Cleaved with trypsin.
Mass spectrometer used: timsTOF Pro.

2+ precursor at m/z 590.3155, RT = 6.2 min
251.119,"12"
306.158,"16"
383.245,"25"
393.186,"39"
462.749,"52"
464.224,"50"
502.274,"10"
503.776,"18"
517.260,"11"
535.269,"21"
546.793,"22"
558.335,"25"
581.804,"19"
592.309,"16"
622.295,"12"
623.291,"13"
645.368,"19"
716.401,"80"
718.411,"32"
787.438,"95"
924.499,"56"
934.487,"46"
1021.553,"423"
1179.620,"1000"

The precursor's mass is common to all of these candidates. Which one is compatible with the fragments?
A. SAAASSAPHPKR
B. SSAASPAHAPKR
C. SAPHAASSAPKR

SAPHAASSAPKR (C). Matches among the b and y ions: 2 for A, 1 for B and 12 for C.

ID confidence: confident
Annotated peaks: 1179.62 (precursor) | 1021.55 (y10) | 787.44 (y8) | 716.40 (y7) | 924.50 (y9) | 462.75 (y9++) | 464.22 (b5) | 393.19 (b4) | 558.34 (y5) | 383.25 (y3-NH3) | 546.79 (y11++) | 535.27 (b6) | 581.80 (precursor-NH3++) | 645.37 (y6) | 306.16 (internal-APH) | 622.30 (b7) | 517.26 (b6-H2O) | 502.27 (y10-H2O++)